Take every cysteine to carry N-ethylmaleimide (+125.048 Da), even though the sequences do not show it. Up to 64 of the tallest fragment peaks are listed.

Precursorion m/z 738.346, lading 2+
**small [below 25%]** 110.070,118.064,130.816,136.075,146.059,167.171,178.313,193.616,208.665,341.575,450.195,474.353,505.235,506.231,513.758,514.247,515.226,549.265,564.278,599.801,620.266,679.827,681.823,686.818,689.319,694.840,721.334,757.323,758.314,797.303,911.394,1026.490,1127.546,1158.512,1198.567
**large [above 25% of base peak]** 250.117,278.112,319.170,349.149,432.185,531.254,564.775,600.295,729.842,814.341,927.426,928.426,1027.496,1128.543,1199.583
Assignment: NYATVIGHDADSGR (prob. 99%)
Mods: none | Monoisotopic mass: 1474.6801 Da | Protein match: 60S ribosomal protein L2 (FGENESH: predicted gene_1.22, A0A061BIG9) | Taxon: Rhodotorula toruloides | Stretches of unproven order: N1-Y2, A10-D11, S12-R14
Peaks accounted for:
y(8) 814.34
a(2) 250.12
y(9) 927.43
b(2) 278.11
y(3) 319.17
parent-NH3²⁺ 729.84
b(3) 349.15
b(5)-H2O 531.25
b(4)-H2O 432.19
y(10) 1026.49
y(7) 757.32
y(5) 505.24
b(4) 450.20
y(11) 1127.55
y(6) 620.27
y(12) 1198.57
immonium Y 136.08
y(12)²⁺ 599.80
y(8)-NH3 797.30
b(5) 549.27
y(11)²⁺ 564.28
y(10)²⁺ 513.76
immonium H 110.07

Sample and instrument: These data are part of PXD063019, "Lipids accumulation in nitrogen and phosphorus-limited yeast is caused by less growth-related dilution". The study's record names Yarrowia lipolytica and Rhodotorula toruloides. Sample details: strain: IFO0880; material: cells; method: label-free data-dependent acquisition, Orbitrap Fusion Lumos. The sample was digested using trypsin. Dissociation method: HCD.